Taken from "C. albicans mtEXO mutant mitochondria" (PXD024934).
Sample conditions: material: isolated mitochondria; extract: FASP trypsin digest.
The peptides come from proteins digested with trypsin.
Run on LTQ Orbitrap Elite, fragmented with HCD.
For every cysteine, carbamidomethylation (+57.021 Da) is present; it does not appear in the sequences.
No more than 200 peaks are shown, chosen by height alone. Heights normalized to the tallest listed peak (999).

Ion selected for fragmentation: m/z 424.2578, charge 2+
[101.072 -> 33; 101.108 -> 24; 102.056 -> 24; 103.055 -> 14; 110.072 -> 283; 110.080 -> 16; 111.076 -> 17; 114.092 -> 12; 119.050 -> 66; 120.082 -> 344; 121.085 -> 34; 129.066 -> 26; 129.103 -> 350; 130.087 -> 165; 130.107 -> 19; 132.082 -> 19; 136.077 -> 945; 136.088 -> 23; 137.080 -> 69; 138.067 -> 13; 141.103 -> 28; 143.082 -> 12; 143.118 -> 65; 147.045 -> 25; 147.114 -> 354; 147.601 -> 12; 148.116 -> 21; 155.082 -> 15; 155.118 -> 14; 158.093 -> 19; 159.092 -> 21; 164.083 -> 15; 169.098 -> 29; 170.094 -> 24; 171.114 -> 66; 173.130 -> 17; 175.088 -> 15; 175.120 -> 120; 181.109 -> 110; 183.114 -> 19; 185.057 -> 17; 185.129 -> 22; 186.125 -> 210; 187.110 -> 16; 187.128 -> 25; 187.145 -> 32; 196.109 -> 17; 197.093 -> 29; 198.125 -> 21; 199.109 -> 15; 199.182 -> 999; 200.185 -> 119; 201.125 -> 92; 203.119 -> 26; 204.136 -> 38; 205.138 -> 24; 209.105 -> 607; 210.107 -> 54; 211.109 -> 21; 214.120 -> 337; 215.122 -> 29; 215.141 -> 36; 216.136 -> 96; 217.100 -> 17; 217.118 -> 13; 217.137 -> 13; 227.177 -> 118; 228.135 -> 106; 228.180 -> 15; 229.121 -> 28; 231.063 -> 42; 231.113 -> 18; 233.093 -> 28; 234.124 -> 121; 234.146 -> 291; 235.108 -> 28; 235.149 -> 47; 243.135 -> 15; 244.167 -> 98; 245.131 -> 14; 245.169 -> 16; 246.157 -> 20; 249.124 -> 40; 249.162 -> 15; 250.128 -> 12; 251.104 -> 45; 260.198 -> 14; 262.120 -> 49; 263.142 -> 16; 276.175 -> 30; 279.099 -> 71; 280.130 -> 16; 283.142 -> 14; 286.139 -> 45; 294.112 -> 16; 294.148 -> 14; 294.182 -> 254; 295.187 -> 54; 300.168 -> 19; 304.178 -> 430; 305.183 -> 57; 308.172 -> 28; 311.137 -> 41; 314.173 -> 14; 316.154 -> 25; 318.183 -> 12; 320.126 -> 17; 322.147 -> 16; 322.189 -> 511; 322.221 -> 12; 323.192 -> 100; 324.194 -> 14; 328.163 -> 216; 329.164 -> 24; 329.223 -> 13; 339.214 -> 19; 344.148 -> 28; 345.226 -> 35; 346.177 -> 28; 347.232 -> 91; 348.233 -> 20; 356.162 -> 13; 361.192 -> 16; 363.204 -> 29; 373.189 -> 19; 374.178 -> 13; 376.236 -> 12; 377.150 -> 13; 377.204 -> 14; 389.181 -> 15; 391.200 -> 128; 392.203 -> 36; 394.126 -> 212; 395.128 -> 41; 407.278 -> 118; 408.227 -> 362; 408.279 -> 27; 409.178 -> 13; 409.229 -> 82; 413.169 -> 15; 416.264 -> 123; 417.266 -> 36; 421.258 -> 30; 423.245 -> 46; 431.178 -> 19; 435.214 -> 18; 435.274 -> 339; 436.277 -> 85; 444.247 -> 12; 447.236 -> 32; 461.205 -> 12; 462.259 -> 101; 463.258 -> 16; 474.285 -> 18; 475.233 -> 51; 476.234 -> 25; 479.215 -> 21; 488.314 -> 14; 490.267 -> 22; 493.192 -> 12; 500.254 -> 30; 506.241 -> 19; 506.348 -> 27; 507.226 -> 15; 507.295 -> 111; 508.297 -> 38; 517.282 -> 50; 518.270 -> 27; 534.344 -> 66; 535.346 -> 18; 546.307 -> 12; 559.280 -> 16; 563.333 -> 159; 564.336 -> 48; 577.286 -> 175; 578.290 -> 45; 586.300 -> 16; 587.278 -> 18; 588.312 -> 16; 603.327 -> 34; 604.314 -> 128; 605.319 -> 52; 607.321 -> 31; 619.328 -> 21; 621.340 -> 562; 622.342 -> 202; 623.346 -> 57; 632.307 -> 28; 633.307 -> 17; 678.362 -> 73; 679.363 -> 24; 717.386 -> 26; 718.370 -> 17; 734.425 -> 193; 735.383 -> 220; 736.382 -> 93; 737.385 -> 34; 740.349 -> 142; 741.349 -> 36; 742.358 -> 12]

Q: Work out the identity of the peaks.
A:
  147.11 y1
  294.18 y2
  408.23 y3
  507.30 y4
  621.34 y5
  734.43 y6
  227.18 b2
  129.10 y1-H2O
  130.09 y1-NH3
  391.20 y3-NH3
  490.27 y4-NH3
  604.31 y5-NH3
  199.18 a2
  328.16 int. NVN
  361.19 int. VNF
  475.23 int. NVNF
  101.11 immonium K
  120.08 immonium F
  121.09 immonium F isotope
  130.11 y1-H2O isotope
  148.12 y1 isotope
  200.19 a2 isotope
  228.18 b2 isotope
  295.19 y2 isotope
  329.16 int. NVN isotope
  392.20 y3-NH3 isotope
  409.23 y3 isotope
  476.23 int. NVNF isotope
  508.30 y4 isotope
  605.32 y5-NH3 isotope
  622.34 y5 isotope
  623.35 y5 2nd isotope

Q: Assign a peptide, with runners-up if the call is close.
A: LINVNFK
Reliability: firm
Alternatives: n/a
Likely also present: HALIVYDDLSK, 3+, precursor 425.23. Ions: b2 209.11, y2 234.15, b3 322.19, y3 347.23, b4 435.27, y4 462.26, b5 534.34, y5 577.29, y6 740.35